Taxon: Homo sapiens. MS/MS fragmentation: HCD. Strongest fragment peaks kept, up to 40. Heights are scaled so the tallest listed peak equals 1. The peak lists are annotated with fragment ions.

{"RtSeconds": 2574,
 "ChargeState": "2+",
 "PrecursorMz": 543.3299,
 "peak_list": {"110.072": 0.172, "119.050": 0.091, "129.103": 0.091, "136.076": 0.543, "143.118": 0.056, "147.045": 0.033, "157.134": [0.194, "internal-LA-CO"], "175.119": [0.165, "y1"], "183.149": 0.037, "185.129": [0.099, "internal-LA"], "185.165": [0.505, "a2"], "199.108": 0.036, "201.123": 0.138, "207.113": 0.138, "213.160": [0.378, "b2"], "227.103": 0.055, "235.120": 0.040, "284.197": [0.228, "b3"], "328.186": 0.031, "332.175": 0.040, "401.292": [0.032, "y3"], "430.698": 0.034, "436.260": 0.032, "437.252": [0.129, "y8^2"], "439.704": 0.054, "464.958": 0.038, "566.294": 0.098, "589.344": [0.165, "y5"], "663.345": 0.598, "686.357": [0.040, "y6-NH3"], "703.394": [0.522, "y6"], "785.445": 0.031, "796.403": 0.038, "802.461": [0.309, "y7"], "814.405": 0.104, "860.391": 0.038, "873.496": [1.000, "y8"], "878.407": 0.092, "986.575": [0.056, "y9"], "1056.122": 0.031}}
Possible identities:
- VLAVNGMLIR (firm)
Formula: C48H88N14O12S; Monoisotopic mass: 1084.6427 Da; Precursor mass error: +2.4 ppm; Bonds covered: 7 of 9; From protein: RNA-binding protein NOB1 (NOB1, Q9ULX3); Observed mass: 1084.645 Da; Order not fixed by the main ion series: G6-M7